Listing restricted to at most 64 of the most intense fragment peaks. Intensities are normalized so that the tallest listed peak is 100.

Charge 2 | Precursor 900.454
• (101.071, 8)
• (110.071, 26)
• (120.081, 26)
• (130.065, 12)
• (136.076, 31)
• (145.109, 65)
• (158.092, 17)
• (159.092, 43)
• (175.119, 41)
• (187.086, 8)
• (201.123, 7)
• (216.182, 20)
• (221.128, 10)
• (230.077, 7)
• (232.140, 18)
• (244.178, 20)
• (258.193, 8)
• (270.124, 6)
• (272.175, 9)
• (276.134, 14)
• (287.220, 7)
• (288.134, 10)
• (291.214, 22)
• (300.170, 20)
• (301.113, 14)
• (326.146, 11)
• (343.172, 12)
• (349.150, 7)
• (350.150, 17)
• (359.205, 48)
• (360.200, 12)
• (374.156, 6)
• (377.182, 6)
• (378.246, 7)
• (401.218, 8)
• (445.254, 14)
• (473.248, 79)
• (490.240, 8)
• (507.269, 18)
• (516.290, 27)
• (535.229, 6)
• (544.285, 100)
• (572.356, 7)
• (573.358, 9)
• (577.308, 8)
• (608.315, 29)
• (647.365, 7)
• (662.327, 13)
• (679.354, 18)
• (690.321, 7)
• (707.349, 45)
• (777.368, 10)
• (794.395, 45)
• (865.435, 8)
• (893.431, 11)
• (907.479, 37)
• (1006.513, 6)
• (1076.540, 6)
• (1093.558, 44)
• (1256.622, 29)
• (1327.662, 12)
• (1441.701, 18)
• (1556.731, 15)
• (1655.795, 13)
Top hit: (+144.10)-VDNAYWLWTFQGR [confident, 99%]
Calculated mass: 1798.8913 Da
Intensity explained: 86%
Bond coverage: 12 of 12
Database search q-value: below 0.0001
From protein: Eukaryotic translation initiation factor 3 subunit B (Eif3b, Q8JZQ9)
Neutral mass: 1798.893 Da
Annotated peaks: 544.285 [b4]; 473.248 [b3]; 145.109 [intact tag]; 359.205 [b2]; 707.349 [b5]; 794.395 [y6]; 1093.558 [y8]; 159.092 [imm W]; 175.119 [y1]; 907.479 [y7]; 136.076 [imm Y]; 1256.622 [y9]; 608.315 [y5]; 516.290 [a4]; 120.081 [imm F]; 300.170 [int WL]; 216.182 [a1]; 244.178 [b1]; 679.354 [a5]; 507.269 [y4]; 1441.701 [y11]; 232.140 [y2]; 158.092 [y1-NH3]; 350.150 [int YW]; 1556.731 [y12]; 301.113 [int DNA]; 276.134 [int FQ]; 445.254 [a3]; 360.200 [y3]; 1327.662 [y10]; 343.172 [y3-NH3]; 893.431 [b6]; 777.368 [y6-NH3]; 288.134 [int WT]; 272.175 [int WL-CO]; 101.071 [imm Q]; 865.435 [a6]; 401.218 [int LWT]; 490.240 [y4-NH3]; 690.321 [b5-NH3]; 349.150 [int NAY]; 230.077 [int DN]; 1006.513 [b7]; 270.124 [int WT-H2O]; 1076.540 [y8-NH3]; 377.182 [int TFQ]; 535.229 [int NAYW]

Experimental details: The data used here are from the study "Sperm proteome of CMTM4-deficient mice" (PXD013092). Sample source (organism): Mus musculus. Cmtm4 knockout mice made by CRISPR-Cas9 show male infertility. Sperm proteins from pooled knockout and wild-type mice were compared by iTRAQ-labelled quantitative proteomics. Protease used: trypsin. For these measurements the instrument was Q Exactive.